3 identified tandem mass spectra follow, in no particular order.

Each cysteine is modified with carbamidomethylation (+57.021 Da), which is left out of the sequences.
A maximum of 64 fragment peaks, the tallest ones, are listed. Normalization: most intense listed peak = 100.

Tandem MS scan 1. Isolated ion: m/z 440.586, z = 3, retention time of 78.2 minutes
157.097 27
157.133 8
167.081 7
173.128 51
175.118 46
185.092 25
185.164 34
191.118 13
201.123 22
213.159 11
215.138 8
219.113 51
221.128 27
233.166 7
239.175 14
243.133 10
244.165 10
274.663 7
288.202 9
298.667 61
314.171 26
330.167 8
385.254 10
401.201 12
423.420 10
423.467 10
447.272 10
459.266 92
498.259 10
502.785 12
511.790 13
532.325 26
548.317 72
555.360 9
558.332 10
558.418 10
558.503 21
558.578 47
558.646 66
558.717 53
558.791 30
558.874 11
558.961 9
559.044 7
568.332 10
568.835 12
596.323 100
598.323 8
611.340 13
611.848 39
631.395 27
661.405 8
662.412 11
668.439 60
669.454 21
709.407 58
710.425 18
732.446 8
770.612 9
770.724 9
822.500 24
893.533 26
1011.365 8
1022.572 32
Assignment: PSIQ[Deamidated]ALIHGLNR
Probability: 0.99
From protein: 26S proteasome non-ATPase regulatory subunit 14 (PSMD14, O00487)
Organism: Homo sapiens
Neutral mass: 1318.736 Da
Ion assignments: 175.118 -> y1, 459.266 -> y4, 596.323 -> y5, 298.667 -> y5++, 709.407 -> y6, 822.500 -> y7, 893.533 -> y8, 447.272 -> y8++, 1022.572 -> y9, 511.790 -> y9++, 568.332 -> y10++, 611.848 -> y11++, 185.092 -> b2, 498.259 -> b5, 611.340 -> b6, 167.081 -> b2-H2O, 157.097 -> a2, 314.171 -> int IQ[Deamidated]A, 330.167 -> int SIQ[Deamidated], 401.201 -> int SIQ[Deamidated]A, 568.835 -> y10++ iso1

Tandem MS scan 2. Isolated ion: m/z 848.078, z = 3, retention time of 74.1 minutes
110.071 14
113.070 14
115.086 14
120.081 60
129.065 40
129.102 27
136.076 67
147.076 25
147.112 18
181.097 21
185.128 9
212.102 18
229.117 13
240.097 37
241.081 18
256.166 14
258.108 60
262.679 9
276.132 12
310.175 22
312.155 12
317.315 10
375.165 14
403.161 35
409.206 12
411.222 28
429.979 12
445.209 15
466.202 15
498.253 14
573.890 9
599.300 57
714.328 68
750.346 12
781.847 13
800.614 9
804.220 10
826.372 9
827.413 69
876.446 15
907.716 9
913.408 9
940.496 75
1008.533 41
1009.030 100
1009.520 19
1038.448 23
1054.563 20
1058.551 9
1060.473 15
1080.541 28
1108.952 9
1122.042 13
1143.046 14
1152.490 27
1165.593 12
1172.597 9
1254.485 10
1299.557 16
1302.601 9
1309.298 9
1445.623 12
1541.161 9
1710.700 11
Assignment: EQYAQEHGLNFQR[Deamidated]LLDTSTYK
Probability: 0.90
Other candidates: EQYAQEHGLNFQ[Deamidated]RLLDTSTYK (0.05)
The doubt is over which residue is modified.
From protein: Phosphomevalonate kinase (PMVK, Q15126)
Organism: Homo sapiens
Neutral mass: 2541.212 Da
Ion assignments, taking the likeliest candidate: 147.112 -> y1, 310.175 -> y2, 411.222 -> y3, 498.253 -> y4, 599.300 -> y5, 714.328 -> y6, 827.413 -> y7, 940.496 -> y8, 258.108 -> b2, 129.102 -> y1-H2O, 147.076 -> y2-NH3++, 240.097 -> b2-H2O, 241.081 -> b2-NH3, 403.161 -> b3-H2O, 229.117 -> int LD, 276.132 -> int FQ, 466.202 -> int AQEH, 110.071 -> Imm-H, 120.081 -> Imm-F, 136.076 -> Imm-Y

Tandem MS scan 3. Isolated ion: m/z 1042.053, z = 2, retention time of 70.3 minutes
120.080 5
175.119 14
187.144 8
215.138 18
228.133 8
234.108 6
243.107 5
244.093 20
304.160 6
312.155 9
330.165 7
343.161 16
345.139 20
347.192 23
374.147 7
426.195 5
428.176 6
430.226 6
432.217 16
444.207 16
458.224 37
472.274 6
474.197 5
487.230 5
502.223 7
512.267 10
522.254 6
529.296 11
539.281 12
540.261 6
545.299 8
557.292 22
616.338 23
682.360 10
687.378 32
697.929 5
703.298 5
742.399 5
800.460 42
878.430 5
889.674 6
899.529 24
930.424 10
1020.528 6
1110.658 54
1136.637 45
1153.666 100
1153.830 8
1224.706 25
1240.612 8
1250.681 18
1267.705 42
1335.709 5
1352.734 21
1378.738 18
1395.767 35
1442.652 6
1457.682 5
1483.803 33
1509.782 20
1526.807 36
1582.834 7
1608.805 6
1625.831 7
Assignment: LTDQVMQNPR[Deamidated]VLAALQER
Probability: 0.99
From protein: Nucleosome assembly protein 1-like 4 (NAP1L4, Q99733)
Organism: Homo sapiens
Neutral mass: 2082.091 Da
Ion assignments: 175.119 -> y1, 304.160 -> y2, 432.217 -> y3, 545.299 -> y4, 616.338 -> y5, 687.378 -> y6, 800.460 -> y7, 899.529 -> y8, 1153.666 -> y10, 1267.705 -> y11, 1395.767 -> y12, 1526.807 -> y13, 215.138 -> b2, 330.165 -> b3, 458.224 -> b4, 557.292 -> b5, 930.424 -> b8, 1136.637 -> y10-NH3, 1250.681 -> y11-NH3, 1509.782 -> y13-NH3, 312.155 -> b3-H2O, 539.281 -> b5-H2O, 540.261 -> b5-NH3, 187.144 -> a2, 430.226 -> a4, 529.296 -> a5, 228.133 -> int QV, 243.107 -> int QN, 244.093 -> int DQ, 343.161 -> int DQV, 345.139 -> int TDQ, 374.147 -> int MQN, 444.207 -> int TDQV, 474.197 -> int DQVM, 487.230 -> int QVMQ

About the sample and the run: The sample originates from Homo sapiens. Cleavage enzyme: trypsin. Dissociation method: HCD.